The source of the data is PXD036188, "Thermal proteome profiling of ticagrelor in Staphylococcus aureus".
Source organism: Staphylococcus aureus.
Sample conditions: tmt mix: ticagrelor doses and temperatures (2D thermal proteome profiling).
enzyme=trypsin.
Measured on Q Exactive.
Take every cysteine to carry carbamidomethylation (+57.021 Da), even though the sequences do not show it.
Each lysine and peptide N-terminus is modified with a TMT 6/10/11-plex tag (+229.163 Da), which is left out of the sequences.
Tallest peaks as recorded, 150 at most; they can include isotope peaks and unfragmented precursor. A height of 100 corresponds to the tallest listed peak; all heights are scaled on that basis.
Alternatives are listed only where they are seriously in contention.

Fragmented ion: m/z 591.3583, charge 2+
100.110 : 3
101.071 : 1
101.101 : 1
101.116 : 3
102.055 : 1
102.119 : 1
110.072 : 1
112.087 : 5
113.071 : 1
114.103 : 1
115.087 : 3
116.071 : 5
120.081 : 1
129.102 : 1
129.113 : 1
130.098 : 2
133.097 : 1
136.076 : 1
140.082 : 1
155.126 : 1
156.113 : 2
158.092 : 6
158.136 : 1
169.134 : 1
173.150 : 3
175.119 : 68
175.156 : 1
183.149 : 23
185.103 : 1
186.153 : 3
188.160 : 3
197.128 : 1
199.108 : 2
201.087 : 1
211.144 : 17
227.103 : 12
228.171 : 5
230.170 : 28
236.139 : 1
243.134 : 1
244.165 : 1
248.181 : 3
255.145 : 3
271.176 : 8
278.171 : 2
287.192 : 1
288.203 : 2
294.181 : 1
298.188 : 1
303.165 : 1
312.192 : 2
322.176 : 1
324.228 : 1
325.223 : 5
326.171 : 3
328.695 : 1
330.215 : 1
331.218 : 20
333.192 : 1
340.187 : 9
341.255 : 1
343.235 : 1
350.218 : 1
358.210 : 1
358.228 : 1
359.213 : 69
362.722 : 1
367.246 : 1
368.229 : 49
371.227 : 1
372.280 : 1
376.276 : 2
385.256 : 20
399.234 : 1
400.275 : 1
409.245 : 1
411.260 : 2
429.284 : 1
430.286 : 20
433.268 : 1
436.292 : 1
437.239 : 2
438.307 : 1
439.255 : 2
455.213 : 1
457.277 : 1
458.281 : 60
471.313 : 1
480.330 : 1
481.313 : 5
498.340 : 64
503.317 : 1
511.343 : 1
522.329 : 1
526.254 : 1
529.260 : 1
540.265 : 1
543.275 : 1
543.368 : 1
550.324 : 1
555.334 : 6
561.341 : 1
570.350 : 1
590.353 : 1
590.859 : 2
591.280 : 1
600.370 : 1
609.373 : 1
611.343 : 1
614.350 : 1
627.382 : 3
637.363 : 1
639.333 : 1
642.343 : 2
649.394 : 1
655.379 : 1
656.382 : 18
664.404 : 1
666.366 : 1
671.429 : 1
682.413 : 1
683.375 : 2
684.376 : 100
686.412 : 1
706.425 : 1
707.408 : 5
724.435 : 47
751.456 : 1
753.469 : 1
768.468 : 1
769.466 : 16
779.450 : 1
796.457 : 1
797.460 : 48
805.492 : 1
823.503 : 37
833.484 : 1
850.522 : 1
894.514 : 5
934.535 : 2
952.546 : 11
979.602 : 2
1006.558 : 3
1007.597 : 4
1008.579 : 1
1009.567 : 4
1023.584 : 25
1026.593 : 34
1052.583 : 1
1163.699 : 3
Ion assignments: 684.38 is b4, 359.21 is b1, 175.12 is y1, 498.34 is y4, 458.28 is b2, 368.23 is y3-NH3, 797.46 is b5, 724.44 is y6, 823.50 is y7, 230.17 is cleaved tag, 183.15 is int IP-CO, 385.26 is y3, 331.22 is a1, 430.29 is a2, 656.38 is a4, 211.14 is int IP, 769.47 is a5, 227.10 is int PE, 340.19 is int PEI, 271.18 is y2-NH3, 158.09 is y1-NH3, 555.33 is b3, 481.31 is y4-NH3, 112.09 is immonium R-NH3, 894.51 is b6, 707.41 is y6-NH3, 1007.60 is b7, 326.17 is int VPE, 627.38 is y5, 288.20 is y2, 979.60 is a7, 437.24 is int PEIP, 199.11 is int PE-CO, 439.26 is int VPEI, 779.45 is b5-H2O, 362.72 is y6++, 480.33 is y4-H2O, 367.25 is y3-H2O, 197.13 is int VP, 550.32 is int PEIPI, 169.13 is int VP-CO, 805.49 is y7-H2O, 666.37 is b4-H2O, 609.37 is y5-H2O, 322.18 is int PEI-H2O, 706.43 is y6-H2O, 324.23 is int IPI, 102.06 is immonium E, 243.13 is int EI, 129.11 is immonium R
Peptide call: EVPEIPIR - 99%
Modified residues: only the fixed ones | Theoretical neutral mass: 1180.7019 Da | Mass error: +0.2 ppm | Bonds covered: 7 of 7 | Observed mass: 1180.702 Da | Stretches of unproven order: none